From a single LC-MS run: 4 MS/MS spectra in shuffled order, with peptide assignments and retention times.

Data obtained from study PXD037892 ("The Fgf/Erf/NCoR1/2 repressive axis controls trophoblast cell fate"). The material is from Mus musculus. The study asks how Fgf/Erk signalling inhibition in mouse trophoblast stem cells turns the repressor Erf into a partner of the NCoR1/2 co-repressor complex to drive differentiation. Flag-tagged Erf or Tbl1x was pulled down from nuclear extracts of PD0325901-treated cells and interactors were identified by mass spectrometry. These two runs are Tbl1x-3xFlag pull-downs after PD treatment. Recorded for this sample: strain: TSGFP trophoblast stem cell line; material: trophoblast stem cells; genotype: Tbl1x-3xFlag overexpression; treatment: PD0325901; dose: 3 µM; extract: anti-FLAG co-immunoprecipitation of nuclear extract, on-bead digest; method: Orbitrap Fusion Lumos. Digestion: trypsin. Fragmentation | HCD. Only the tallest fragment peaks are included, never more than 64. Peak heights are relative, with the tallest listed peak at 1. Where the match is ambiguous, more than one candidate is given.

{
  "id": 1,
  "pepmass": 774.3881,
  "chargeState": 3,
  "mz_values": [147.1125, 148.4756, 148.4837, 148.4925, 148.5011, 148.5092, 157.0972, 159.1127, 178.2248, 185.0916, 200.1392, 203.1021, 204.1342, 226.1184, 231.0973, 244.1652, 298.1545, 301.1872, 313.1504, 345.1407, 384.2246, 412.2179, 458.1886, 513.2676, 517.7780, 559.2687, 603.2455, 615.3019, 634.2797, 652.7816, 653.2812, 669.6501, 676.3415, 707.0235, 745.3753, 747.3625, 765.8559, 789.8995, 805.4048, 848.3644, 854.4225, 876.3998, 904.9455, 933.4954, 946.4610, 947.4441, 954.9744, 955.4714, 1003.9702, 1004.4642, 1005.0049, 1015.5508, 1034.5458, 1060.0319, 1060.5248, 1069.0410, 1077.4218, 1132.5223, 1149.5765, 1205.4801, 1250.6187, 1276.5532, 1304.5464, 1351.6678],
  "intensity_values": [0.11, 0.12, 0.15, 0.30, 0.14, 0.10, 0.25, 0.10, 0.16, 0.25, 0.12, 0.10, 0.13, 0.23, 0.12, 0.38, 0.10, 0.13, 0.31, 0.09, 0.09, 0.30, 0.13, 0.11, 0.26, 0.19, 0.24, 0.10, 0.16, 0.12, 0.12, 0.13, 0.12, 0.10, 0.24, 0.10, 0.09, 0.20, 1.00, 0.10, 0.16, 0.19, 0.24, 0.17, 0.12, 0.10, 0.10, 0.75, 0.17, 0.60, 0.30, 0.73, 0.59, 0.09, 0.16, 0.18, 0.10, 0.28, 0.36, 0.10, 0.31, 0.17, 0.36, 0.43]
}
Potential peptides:
1. SPQVTTENITTN(+0.98)TKPQTSTSGK 0.99
Peak labels:
- 147.1125: y1
- 204.1342: y2
- 805.4048: y8
- 933.4954: y9
- 1034.5458: y10
- 517.7780: y10++
- 1149.5765: y11
- 1250.6187: y12
- 1351.6678: y13
- 676.3415: y13++
- 789.8995: y15++
- 854.4225: y16++
- 904.9455: y17++
- 955.4714: y18++
- 1005.0049: y19++
- 1069.0410: y20++
- 745.3753: y21+++
- 185.0916: b2
- 313.1504: b3
- 412.2179: b4
- 513.2676: b5
- 946.4610: y18-H2O++
- 1060.0319: y20-H2O++
- 1060.5248: y20-NH3++
- 157.0972: a2
- 384.2246: a4
- 203.1021: int. TT
- 226.1184: int. PQ
- 231.0973: int. TE
- 345.1407: int. TEN
Recorded at 57.4 min

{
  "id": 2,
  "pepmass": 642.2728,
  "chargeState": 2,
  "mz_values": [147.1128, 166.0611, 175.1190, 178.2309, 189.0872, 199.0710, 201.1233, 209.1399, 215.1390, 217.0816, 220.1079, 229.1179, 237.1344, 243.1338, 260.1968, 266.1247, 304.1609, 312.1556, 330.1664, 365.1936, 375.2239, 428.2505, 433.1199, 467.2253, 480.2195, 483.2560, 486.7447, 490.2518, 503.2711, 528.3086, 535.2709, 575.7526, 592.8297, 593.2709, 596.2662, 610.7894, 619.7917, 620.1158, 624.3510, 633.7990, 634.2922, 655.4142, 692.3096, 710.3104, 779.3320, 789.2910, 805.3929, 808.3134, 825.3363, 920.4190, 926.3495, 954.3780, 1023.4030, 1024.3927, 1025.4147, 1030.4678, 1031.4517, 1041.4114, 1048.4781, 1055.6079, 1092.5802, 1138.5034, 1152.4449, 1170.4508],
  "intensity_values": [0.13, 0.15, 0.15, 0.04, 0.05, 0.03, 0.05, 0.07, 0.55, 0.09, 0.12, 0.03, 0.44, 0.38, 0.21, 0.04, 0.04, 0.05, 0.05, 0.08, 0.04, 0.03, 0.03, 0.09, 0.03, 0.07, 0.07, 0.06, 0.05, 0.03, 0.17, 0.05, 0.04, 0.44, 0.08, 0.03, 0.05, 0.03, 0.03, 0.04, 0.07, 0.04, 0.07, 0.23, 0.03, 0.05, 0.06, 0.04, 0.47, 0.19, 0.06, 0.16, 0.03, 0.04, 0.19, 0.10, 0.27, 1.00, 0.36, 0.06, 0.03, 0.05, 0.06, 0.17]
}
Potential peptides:
1. LESEN(+0.98)NEYER 0.98
Peak labels:
- 175.1190: y1
- 304.1609: y2
- 467.2253: y3
- 596.2662: y4
- 710.3104: y5
- 825.3363: y6
- 954.3780: y7
- 1041.4114: y8
- 1170.4508: y9
- 243.1338: b2
- 330.1664: b3
- 808.3134: y6-NH3
- 1023.4030: y8-H2O
- 1024.3927: y8-NH3
- 1152.4449: y9-H2O
- 312.1556: b3-H2O
- 215.1390: a2
- 189.0872: int. ES-CO
- 199.0710: int. ES-H2O
- 217.0816: int. ES
Recorded at 42.6 min

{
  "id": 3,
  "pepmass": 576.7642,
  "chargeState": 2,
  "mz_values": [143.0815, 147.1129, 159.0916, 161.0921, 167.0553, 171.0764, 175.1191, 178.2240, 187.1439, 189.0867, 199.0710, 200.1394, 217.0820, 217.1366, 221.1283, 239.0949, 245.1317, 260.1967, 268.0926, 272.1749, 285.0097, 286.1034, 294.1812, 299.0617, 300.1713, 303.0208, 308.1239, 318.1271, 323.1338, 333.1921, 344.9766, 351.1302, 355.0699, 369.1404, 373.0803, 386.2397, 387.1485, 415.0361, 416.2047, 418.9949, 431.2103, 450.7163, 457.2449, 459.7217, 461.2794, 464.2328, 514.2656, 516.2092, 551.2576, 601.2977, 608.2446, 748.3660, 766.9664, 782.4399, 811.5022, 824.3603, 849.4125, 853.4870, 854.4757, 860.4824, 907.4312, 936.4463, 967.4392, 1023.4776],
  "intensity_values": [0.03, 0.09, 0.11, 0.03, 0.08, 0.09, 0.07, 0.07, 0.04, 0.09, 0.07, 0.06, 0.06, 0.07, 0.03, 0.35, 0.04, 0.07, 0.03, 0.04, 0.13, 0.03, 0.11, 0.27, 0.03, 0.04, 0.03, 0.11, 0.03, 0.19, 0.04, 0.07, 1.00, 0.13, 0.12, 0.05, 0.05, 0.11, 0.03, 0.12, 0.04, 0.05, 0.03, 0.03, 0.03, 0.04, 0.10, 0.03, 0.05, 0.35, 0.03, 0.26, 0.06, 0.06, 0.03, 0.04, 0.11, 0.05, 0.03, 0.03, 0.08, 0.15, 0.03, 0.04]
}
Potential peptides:
1. ESSTFSGYFK 0.99
Peak labels:
- 147.1129: y1
- 294.1812: y2
- 457.2449: y3
- 514.2656: y4
- 601.2977: y5
- 748.3660: y6
- 849.4125: y7
- 936.4463: y8
- 1023.4776: y9
- 217.0820: b2
- 416.2047: y7-H2O++
- 459.7217: y8-H2O++
- 199.0710: b2-H2O
- 286.1034: b3-H2O
- 387.1485: b4-H2O
- 189.0867: a2
- 308.1239: int. SGY
Recorded at 98.2 min

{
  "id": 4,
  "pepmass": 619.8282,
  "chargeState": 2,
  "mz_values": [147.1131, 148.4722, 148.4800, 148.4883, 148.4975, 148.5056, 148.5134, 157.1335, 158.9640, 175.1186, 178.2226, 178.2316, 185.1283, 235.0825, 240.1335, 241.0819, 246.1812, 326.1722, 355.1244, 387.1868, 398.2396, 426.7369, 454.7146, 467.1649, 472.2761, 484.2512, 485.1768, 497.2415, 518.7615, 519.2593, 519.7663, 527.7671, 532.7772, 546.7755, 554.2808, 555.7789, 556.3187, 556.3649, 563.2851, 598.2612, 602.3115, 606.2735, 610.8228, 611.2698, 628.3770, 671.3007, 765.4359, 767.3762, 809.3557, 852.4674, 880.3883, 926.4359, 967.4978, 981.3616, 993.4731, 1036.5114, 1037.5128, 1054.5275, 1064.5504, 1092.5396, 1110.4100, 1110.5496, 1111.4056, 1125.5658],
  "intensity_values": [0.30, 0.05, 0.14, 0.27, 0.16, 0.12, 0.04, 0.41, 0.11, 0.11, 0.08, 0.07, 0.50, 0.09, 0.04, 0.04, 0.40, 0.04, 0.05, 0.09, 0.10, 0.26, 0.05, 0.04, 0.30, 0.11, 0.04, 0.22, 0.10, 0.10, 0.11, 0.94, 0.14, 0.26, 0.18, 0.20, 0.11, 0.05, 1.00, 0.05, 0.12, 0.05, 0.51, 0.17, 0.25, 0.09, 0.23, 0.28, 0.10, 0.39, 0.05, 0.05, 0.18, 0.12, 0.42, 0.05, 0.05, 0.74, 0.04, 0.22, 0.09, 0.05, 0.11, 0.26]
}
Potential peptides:
1. IASDSHRPEVK 0.99
Peak labels:
- 147.1131: y1
- 246.1812: y2
- 472.2761: y4
- 628.3770: y5
- 765.4359: y6
- 852.4674: y7
- 426.7369: y7++
- 967.4978: y8
- 484.2512: y8++
- 1054.5275: y9
- 527.7671: y9++
- 1125.5658: y10
- 563.2851: y10++
- 185.1283: b2
- 387.1868: b4
- 767.3762: b7
- 993.4731: b9
- 497.2415: b9++
- 1092.5396: b10
- 546.7755: b10++
- 1036.5114: y9-H2O
- 518.7615: y9-H2O++
- 519.2593: y9-NH3++
- 554.2808: y10-H2O++
- 157.1335: a2
- 1064.5504: a10
- 610.8228: parent-H2O++
- 326.1722: int. PEV
- 1037.5128: y9-H2O isotope
Recorded at 27.6 min